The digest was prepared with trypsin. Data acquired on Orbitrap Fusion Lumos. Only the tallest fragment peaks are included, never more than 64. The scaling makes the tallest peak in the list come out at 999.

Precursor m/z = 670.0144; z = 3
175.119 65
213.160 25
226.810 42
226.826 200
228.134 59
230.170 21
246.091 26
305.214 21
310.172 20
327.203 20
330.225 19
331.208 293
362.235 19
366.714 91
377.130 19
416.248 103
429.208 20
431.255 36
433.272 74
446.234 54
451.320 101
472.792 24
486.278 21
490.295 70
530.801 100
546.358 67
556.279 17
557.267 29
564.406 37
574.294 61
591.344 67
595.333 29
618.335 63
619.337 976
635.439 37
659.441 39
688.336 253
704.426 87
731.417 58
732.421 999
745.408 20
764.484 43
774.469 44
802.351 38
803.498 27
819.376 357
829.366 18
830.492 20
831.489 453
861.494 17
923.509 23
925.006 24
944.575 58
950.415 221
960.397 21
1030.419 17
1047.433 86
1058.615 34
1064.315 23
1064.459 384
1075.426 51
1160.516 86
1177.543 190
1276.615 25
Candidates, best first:
1) (+304.21)-GAGEIVLNMMNQDGVR	0.99
Modifications: a TMTpro tag on the N-terminus
Elemental formula: C77[13C]7H143N23[15N]2O27S2
Calculated monoisotopic mass: 2007.0202 Da
Matched intensity: 78%
Cleavages seen: 14 of 15
Precursor neutral mass: 2007.021 Da
Residues whose order the peaks leave open: G14-V15
Fragment matches:
- 732.421: b5
- 619.337: b4
- 831.489: b6
- 1064.459: y9
- 819.376: y7
- 331.208: y3
- 688.336: y6
- 950.415: y8
- 1177.543: y10
- 704.426: a5
- 1160.516: y10-NH3
- 1047.433: y9-NH3
- 433.272: b2
- 490.295: b3
- 591.344: a4
- 175.119: y1
- 574.294: y5
- 228.134: LN internal
- 944.575: b7
- 446.234: y4
- 802.351: y7-NH3
- 1058.615: b8
- 557.267: y5-NH3
- 803.498: a6
- 246.091: NM internal
- 1276.615: y11
- 213.160: IV internal
- 305.214: tag ion
- 327.203: VLN internal
- 429.208: y4-NH3
- 362.235: b1
- 377.130: NMM internal
- 556.279: y5-H2O
Probably mixed in: (+304.21)-GALIDSQAAIEALK(+304.21) [z=3] - y1 451.320, b3 546.358, y2 564.406, y3 635.439, b4 659.441, y4 764.484, b5 774.469, b6 861.494